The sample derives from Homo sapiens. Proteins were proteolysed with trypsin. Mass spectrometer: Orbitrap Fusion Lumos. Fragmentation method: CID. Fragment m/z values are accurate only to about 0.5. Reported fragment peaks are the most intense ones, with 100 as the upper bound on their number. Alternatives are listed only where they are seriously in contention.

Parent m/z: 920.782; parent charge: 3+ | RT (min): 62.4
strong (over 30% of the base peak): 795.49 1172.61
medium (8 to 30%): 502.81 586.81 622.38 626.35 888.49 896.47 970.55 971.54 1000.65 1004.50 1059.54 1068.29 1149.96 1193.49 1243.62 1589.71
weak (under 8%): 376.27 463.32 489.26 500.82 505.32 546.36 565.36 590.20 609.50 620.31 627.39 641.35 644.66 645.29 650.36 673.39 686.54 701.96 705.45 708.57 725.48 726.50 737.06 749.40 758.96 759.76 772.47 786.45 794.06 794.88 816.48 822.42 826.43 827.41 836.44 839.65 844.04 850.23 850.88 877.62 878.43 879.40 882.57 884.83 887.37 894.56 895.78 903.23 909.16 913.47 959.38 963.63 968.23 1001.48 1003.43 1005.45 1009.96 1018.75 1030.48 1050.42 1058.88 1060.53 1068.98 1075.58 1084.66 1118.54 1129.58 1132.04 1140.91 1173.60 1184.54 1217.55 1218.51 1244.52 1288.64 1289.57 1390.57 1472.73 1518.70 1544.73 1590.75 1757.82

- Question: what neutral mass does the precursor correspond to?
  The m/z less the proton mass (1.00728), all multiplied by 3, is 2759.324 Da.

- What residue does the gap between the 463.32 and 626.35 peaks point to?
  Gap of 163.03 observed, consistent with residue mass 163.06 for tyrosine (Y).

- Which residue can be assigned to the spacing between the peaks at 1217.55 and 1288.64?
  The gap comes to 71.09. The residue that fits is alanine (A), residue mass 71.04.

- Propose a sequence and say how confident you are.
  DK[TMT6plex]EEEEEVAGGDC[Carbamidomethyl]IGSTVYSK[TMT6plex]
Conf.: confident, 99%
Also possible: -

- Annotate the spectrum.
  376.27	y1
463.32	y2
622.38	y9²⁺
626.35	y3
627.39	y3 iso1
725.48	y4
726.50	y4 iso1
737.06	y12²⁺
772.47	y13²⁺
826.43	y5
827.41	y5 iso1
970.55	y7
971.54	y7 iso1
1068.29	b18²⁺
1149.96	b19²⁺
1193.49	b20²⁺
1217.55	b8
1218.51	b8 iso1
1243.62	y9
1244.52	y9 iso1
1288.64	b9
1472.73	y12

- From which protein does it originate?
  Protein SAAL1 (SAAL1, Q96ER3), residues 13 to 33.

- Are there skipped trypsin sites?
  1 found, after K2.